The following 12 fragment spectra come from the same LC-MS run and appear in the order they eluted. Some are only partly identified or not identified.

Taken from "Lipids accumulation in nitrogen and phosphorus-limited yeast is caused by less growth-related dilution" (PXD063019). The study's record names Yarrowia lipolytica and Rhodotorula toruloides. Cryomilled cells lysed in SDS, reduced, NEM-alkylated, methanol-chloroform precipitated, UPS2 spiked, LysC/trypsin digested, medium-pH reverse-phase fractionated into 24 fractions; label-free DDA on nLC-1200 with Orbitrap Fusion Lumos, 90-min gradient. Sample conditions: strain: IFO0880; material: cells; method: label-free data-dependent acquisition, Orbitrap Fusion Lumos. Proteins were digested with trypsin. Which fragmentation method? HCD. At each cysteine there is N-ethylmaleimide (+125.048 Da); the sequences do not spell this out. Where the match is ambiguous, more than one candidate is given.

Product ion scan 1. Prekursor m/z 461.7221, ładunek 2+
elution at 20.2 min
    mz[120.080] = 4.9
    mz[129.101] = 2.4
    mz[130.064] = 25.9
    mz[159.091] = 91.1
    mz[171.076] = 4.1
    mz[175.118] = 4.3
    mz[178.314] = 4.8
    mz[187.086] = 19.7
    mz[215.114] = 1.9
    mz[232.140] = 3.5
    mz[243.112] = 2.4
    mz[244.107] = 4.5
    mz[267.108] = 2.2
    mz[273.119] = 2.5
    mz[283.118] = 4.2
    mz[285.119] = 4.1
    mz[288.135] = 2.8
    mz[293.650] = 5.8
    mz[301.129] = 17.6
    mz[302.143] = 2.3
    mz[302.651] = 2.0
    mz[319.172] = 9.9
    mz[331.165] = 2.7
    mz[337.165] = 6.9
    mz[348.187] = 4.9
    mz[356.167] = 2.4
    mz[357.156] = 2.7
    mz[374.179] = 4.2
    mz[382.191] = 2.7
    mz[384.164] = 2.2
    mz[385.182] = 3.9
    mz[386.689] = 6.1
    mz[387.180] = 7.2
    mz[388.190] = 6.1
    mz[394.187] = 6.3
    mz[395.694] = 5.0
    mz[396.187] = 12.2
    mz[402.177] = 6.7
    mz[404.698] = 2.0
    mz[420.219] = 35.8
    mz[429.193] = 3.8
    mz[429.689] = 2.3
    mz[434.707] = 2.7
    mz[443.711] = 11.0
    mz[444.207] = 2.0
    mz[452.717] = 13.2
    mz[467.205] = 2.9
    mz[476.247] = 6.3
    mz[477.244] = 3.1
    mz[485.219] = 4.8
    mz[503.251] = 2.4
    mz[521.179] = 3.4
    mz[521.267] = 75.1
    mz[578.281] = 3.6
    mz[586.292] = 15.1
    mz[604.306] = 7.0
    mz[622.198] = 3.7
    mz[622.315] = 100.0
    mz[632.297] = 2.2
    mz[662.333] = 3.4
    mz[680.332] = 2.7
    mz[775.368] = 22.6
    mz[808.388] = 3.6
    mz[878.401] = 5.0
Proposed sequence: GGWTTTSGR
Assignment confidence: firm, 99%
Elemental formula: C38H59N13O14
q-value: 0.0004
Organism: Rhodotorula toruloides
Stretches of unproven order: none
Assigned peaks: 175.118: y1, 232.140: y2, 319.172: y3, 420.219: y4, 521.267: y5, 622.315: y6, 808.388: y7, 404.698: y7++, 301.129: b3, 402.177: b4, 215.114: y2-NH3, 302.143: y3-NH3, 503.251: y5-H2O, 604.306: y6-H2O, 395.694: y7-H2O++, 396.187: y7-NH3++, 283.118: b3-H2O, 384.164: b4-H2O, 374.179: a4, 452.717: parent-H2O++, 244.107: int GW, 288.135: int WT, 159.091: Imm-W

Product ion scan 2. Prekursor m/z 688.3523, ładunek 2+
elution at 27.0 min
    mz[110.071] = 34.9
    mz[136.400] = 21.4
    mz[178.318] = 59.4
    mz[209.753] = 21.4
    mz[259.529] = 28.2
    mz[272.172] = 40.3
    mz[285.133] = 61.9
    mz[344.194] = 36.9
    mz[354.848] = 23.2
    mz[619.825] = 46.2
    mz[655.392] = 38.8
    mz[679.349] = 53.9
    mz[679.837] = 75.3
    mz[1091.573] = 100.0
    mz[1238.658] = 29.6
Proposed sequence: HFNNAHGINVPR
Assignment confidence: good, 90%
Elemental formula: C60H90N22O16
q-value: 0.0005
Stretches of unproven order: N3-H6, G7-V10, P11-R12
Assigned peaks: 272.172: y2, 655.392: y6, 1091.573: y10, 1238.658: y11, 619.825: y11++, 285.133: b2, 679.349: parent-H2O++, 679.837: parent-NH3++, 110.071: Imm-H

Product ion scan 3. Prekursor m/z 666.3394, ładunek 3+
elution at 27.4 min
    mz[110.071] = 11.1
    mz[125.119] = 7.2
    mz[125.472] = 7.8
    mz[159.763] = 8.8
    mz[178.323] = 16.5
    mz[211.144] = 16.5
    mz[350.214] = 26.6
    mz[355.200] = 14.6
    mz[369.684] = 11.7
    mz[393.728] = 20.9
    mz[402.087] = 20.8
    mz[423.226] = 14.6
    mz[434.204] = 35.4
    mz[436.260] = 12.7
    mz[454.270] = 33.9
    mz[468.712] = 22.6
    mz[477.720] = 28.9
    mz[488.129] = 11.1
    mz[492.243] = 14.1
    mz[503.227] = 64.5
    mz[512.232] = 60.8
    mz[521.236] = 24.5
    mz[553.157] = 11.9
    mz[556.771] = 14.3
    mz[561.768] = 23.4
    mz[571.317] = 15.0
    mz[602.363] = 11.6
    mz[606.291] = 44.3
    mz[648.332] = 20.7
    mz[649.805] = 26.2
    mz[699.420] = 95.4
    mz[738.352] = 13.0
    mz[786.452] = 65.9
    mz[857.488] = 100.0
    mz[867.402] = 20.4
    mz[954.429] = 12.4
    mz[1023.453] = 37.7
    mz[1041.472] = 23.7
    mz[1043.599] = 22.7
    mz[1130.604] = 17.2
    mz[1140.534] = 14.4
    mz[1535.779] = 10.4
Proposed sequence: HRDETVESSVASPEIGRK
Assignment confidence: good, 90%
Elemental formula: C82H137N27O31
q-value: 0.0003
Stretches of unproven order: H1-V6, E14-K18
Assigned peaks: 602.363: y5, 699.420: y6, 350.214: y6++, 786.452: y7, 393.728: y7++, 857.488: y8, 1043.599: y10, 738.352: b6, 369.684: b6++, 867.402: b7, 434.204: b7++, 954.429: b8, 477.720: b8++, 1041.472: b9, 521.236: b9++, 1140.534: b10, 606.291: b11++, 649.805: b12++, 468.712: b8-H2O++, 1023.453: b9-H2O, 512.232: b9-H2O++, 561.768: b10-H2O++, 355.200: int VASP, 110.071: Imm-H

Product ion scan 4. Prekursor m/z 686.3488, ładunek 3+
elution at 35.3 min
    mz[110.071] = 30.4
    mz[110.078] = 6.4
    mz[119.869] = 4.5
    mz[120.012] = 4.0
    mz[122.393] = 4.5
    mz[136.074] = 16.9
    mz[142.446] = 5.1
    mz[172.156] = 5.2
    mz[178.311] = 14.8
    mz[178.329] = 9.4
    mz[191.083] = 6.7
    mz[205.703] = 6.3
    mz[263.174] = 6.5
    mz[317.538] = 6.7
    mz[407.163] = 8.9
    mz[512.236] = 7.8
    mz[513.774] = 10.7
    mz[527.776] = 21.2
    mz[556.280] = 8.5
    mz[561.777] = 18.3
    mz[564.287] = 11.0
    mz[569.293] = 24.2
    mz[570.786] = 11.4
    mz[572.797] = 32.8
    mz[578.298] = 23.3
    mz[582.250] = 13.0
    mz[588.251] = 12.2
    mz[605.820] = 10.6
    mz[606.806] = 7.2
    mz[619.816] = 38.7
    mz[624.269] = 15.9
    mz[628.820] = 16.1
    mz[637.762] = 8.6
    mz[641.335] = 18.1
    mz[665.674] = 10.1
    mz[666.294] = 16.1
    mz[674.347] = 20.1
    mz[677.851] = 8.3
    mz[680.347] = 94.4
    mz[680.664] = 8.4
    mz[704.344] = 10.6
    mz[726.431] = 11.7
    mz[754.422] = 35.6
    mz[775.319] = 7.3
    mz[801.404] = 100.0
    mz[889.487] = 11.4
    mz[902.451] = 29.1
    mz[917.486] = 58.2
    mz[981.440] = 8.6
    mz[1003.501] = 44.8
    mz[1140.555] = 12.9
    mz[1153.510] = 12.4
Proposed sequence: RQEAGVIYHTTPGGQVMGR
Assignment confidence: good, 90%
Elemental formula: C87H141N29O27S
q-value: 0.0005
Stretches of unproven order: R1-V6, G13-R19
Assigned peaks: 704.344: y7, 801.404: y8, 902.451: y9, 1003.501: y10, 1140.555: y11, 570.786: y11++, 641.335: b6, 754.422: b7, 917.486: b8, 527.776: b9++, 578.298: b10++, 628.820: b11++, 561.777: y11-H2O++, 569.293: b10-H2O++, 619.816: b11-H2O++, 889.487: a8, 680.347: parent-H2O+++, 680.664: parent-NH3+++, 110.071: Imm-H, 136.074: Imm-Y

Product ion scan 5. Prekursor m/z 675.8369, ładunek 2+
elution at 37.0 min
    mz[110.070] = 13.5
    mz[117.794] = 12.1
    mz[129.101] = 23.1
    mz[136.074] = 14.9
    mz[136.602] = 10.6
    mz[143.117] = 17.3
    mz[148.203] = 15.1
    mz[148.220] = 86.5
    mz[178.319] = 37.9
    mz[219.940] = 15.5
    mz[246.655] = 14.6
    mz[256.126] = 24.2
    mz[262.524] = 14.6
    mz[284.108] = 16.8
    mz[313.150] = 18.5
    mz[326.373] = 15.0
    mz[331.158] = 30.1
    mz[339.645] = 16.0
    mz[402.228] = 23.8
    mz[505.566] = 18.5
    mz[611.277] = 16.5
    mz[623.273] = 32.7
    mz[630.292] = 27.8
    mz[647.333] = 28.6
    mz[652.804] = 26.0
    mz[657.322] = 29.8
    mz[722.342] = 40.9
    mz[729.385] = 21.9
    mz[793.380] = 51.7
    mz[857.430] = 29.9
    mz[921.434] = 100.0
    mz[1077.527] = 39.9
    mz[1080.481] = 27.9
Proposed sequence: SSVGVQAVEAM[Oxidation]TR
Assignment confidence: firm, 99%
Elemental formula: C54H95N17O21S
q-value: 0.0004
Organism: Rhodotorula toruloides
Stretches of unproven order: S1-V3, A10-R13
Assigned peaks: 623.273: y5, 722.342: y6, 793.380: y7, 921.434: y8, 1077.527: y10, 331.158: b4, 857.430: b9, 729.385: y7-CH4SO, 256.126: b3-H2O, 313.150: b4-H2O

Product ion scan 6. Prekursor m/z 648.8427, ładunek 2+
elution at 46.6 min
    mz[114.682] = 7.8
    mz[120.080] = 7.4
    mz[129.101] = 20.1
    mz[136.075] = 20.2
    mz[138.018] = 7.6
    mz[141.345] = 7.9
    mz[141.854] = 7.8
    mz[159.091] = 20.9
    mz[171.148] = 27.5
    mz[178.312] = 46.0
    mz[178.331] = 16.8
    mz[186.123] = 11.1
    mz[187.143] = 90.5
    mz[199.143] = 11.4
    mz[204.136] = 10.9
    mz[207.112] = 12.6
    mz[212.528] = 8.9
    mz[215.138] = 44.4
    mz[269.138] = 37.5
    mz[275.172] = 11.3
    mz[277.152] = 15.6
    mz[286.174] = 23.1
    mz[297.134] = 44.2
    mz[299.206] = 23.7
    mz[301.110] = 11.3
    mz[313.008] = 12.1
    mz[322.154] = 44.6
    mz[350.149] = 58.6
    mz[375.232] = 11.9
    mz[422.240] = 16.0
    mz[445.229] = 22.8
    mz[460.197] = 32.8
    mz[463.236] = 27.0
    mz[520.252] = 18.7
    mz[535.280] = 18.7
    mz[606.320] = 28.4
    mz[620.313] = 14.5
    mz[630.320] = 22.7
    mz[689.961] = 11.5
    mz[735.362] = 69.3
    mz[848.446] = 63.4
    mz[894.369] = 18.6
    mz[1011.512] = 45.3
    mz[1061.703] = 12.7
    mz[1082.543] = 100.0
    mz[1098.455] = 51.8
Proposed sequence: TIAYLEASTTAR
Assignment confidence: firm, 99%
Elemental formula: C56H93N15O20
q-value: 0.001
Stretches of unproven order: T1-I2, S8-R12
Assigned peaks: 535.280: y5, 606.320: y6, 735.362: y7, 848.446: y8, 1011.512: y9, 1082.543: y10, 215.138: b2, 286.174: b3, 187.143: a2, 277.152: int YL, 136.075: Imm-Y

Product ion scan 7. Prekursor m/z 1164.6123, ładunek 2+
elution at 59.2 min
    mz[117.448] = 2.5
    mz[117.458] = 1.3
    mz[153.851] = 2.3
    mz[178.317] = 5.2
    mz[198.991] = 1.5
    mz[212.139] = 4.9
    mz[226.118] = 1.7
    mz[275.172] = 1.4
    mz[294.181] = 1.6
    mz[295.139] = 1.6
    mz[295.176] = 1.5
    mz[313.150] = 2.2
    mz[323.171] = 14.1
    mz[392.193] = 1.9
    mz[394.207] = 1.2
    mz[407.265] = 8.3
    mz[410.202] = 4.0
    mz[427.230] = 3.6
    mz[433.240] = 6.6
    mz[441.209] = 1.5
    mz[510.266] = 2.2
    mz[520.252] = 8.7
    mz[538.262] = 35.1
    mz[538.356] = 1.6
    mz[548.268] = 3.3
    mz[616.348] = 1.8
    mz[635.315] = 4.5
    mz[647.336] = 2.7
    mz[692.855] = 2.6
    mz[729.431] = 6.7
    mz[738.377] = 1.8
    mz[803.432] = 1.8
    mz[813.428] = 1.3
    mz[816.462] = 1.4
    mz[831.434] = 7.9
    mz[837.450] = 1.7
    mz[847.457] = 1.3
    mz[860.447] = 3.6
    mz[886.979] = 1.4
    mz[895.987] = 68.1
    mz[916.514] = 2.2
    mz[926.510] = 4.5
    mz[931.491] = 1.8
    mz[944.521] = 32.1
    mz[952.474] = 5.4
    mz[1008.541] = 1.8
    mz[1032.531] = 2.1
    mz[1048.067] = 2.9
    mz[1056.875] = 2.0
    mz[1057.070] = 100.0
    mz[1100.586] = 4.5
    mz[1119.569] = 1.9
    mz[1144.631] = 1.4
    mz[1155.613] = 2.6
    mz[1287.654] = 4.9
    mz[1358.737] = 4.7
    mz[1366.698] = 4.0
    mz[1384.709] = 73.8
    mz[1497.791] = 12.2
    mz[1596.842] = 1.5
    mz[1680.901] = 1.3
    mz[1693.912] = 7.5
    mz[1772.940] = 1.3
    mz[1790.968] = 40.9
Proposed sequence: AGSPPQPPVLPPASTAGGVVDGTQK
Assignment confidence: firm, 99%
Elemental formula: C102H166N28O34
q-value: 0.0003
Stretches of unproven order: A1-G2, P8-V9, P12-A13, G18-V19, G22-T23, Q24-K25
Assigned peaks: 275.172: y2, 433.240: y4, 548.268: y5, 647.336: y6, 803.432: y8, 860.447: y9, 931.491: y10, 1032.531: y11, 1119.569: y12, 1287.654: y14, 1384.709: y15, 692.855: y15++, 1497.791: y16, 1693.912: y18, 847.457: y18++, 1790.968: y19, 895.987: y19++, 1008.541: y21++, 1057.070: y22++, 1100.586: y23++, 313.150: b4, 410.202: b5, 538.262: b6, 635.315: b7, 831.434: b9, 944.521: b10, 1366.698: y15-H2O, 1772.940: y19-H2O, 886.979: y19-H2O++, 1048.067: y22-H2O++, 295.139: b4-H2O, 392.193: b5-H2O, 520.252: b6-H2O, 813.428: b9-H2O, 926.510: b10-H2O, 510.266: a6, 1155.613: parent-H2O++, 226.118: int PQ, 294.181: int PPV, 323.171: int PPQ, 407.265: int PPVL, 616.348: int PPQPPV

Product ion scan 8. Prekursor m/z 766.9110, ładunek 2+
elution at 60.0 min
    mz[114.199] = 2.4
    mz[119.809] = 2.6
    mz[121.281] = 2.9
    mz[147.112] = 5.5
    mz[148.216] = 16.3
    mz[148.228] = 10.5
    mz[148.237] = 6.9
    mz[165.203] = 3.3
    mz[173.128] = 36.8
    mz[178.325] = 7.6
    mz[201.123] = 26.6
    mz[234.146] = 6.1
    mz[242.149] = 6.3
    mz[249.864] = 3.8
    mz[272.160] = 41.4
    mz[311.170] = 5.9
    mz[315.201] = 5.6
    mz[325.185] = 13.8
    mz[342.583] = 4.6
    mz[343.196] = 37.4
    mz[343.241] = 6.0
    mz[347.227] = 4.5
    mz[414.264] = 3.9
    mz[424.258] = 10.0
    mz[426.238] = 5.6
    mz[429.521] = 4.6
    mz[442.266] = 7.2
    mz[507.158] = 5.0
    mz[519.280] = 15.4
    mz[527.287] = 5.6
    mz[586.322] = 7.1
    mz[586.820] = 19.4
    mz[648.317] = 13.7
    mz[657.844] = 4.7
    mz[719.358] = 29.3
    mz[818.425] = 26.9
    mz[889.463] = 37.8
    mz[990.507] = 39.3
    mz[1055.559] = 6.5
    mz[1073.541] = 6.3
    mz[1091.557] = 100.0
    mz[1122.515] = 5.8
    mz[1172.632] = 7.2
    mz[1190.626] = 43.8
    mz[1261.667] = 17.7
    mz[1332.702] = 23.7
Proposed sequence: SIAAVTTAVAEGDLSK
Assignment confidence: firm, 99%
Elemental formula: C65H113N17O25
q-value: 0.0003
Stretches of unproven order: S1-I2, G12-D13
Assigned peaks: 147.112: y1, 234.146: y2, 347.227: y3, 519.280: y5, 648.317: y6, 719.358: y7, 818.425: y8, 889.463: y9, 990.507: y10, 1091.557: y11, 1190.626: y12, 1261.667: y13, 1332.702: y14, 201.123: b2, 272.160: b3, 343.196: b4, 442.266: b5, 1073.541: y11-H2O, 1172.632: y12-H2O, 586.820: y12-H2O++, 657.844: y14-H2O++, 325.185: b4-H2O, 424.258: b5-H2O, 173.128: a2, 315.201: a4, 242.149: int AAV

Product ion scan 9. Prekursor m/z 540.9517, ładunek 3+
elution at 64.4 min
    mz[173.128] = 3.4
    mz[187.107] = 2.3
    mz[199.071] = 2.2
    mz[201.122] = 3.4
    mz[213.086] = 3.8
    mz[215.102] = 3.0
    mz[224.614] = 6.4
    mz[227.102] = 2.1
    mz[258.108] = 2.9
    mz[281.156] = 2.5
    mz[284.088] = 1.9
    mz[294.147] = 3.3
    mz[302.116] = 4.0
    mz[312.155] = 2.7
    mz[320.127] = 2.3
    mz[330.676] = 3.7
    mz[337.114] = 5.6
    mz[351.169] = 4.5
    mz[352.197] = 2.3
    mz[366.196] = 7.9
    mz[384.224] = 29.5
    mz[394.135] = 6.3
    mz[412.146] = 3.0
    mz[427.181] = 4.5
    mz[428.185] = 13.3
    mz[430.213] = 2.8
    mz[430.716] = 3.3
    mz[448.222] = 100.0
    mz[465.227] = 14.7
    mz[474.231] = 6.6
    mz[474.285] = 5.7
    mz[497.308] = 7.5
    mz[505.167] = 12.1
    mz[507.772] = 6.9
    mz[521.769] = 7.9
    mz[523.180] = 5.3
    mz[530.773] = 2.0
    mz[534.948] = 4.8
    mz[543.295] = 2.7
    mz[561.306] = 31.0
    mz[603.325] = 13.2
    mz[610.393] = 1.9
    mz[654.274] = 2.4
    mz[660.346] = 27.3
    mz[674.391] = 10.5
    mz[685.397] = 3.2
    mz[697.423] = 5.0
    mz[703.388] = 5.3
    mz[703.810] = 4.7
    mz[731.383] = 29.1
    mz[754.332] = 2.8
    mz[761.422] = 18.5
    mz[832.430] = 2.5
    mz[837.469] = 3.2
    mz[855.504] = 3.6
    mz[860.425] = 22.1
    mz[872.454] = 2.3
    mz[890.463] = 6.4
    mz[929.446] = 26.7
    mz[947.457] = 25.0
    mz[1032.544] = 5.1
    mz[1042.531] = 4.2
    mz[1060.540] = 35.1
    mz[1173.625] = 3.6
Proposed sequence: RFGLEGAESLIPGM[Oxidation]K
Assignment confidence: firm, 99%
Elemental formula: C71H117N19O22S
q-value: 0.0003
Stretches of unproven order: R1-L4, M14-K15
Assigned peaks: 294.147: y2, 351.169: y3, 448.222: y4, 224.614: y4++, 561.306: y5, 281.156: y5++, 674.391: y6, 761.422: y7, 890.463: y8, 474.285: b4, 603.325: b5, 660.346: b6, 330.676: b6++, 731.383: b7, 366.196: b7++, 860.425: b8, 430.716: b8++, 947.457: b9, 474.231: b9++, 1060.540: b10, 530.773: b10++, 1173.625: b11, 384.224: y4-CH4SO, 430.213: y4-H2O, 497.308: y5-CH4SO, 610.393: y6-CH4SO, 697.423: y7-CH4SO, 872.454: y8-H2O, 929.446: b9-H2O, 465.227: b9-H2O++, 1042.531: b10-H2O, 521.769: b10-H2O++, 703.388: a7, 832.430: a8, 1032.544: a10, 534.948: parent-H2O+++, 173.128: int SL-CO, 201.122: int SL, 258.108: int EGA, 302.116: int PGM[Oxidation]

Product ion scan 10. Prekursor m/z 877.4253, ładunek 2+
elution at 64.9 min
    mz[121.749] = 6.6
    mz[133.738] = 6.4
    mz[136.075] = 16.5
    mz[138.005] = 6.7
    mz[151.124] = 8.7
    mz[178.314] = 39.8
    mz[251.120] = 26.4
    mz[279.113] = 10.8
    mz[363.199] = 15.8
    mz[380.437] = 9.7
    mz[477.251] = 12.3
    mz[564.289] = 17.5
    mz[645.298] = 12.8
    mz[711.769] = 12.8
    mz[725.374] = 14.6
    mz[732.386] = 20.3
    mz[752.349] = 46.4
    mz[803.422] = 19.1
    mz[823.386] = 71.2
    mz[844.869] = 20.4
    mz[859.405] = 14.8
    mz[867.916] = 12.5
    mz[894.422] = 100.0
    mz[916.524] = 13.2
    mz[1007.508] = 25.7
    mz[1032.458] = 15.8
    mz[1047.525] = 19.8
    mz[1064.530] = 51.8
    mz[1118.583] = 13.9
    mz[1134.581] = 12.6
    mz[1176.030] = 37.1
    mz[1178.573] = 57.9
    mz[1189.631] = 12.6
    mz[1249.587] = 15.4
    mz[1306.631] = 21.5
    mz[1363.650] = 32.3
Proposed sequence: IGGYGGANGLAAGMNAFGR
Assignment confidence: firm, 99%
Elemental formula: C75H116N24O23S
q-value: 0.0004
Organism: Rhodotorula toruloides
Stretches of unproven order: I1-Y4, G6-A7, G13-M14, N15-R19
Assigned peaks: 564.289: y5, 752.349: y7, 823.386: y8, 894.422: y9, 1007.508: y10, 1064.530: y11, 1178.573: y12, 1306.631: y14, 1363.650: y15, 136.075: Imm-Y

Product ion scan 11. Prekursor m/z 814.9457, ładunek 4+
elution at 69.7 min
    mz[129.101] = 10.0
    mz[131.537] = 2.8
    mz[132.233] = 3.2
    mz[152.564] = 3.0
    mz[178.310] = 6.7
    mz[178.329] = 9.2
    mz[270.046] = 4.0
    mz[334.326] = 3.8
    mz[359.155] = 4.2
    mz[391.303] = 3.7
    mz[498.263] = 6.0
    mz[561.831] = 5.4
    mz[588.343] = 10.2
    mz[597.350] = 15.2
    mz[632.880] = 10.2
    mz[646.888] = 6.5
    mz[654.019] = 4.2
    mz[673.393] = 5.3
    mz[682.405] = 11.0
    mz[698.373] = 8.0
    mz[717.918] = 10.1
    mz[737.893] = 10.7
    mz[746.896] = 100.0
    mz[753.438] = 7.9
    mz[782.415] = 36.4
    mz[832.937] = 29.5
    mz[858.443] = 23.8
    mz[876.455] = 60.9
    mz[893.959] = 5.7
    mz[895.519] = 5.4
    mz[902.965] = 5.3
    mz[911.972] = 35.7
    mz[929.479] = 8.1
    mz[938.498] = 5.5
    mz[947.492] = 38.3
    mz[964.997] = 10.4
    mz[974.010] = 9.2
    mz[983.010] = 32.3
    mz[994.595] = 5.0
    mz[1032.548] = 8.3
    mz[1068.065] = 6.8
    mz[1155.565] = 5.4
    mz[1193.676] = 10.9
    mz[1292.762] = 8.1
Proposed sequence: KLPLTVENVQAVAAASTAPPAGSLAVPQDERR
Assignment confidence: good, 90%
Elemental formula: C141H238N42O46
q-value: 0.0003
Organism: Rhodotorula toruloides
Stretches of unproven order: K1-N8, P20-R32
Assigned peaks: 698.373: y13++, 746.896: y14++, 498.263: y14+++, 782.415: y15++, 832.937: y16++, 876.455: y17++, 911.972: y18++, 947.492: y19++, 983.010: y20++, 1032.548: y21++, 1068.065: y22++, 895.519: b8, 994.595: b9, 561.831: b10++, 1193.676: b11, 597.350: b11++, 1292.762: b12, 646.888: b12++, 682.405: b13++, 717.918: b14++, 753.438: b15++, 737.893: y14-H2O++, 902.965: y18-H2O++, 938.498: y19-H2O++, 974.010: y20-H2O++, 588.343: b11-H2O++, 673.393: b13-H2O++

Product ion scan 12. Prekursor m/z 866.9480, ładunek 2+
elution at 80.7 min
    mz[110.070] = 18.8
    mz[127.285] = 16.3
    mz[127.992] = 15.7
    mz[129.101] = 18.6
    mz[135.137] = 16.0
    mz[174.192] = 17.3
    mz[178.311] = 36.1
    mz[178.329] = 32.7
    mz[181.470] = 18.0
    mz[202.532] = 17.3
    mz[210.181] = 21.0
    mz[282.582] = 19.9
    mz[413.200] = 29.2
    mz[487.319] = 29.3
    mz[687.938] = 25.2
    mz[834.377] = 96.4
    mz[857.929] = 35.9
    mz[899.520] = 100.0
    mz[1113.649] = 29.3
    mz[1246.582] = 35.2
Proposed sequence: HGDYFTIPSLDVLQK
Assignment confidence: tentative, 60%
Assigned peaks: 487.319: y4, 899.520: y8, 1113.649: y10, 834.377: b7, 1246.582: b11, 129.101: y1-H2O, 413.200: int PSLD, 110.070: Imm-H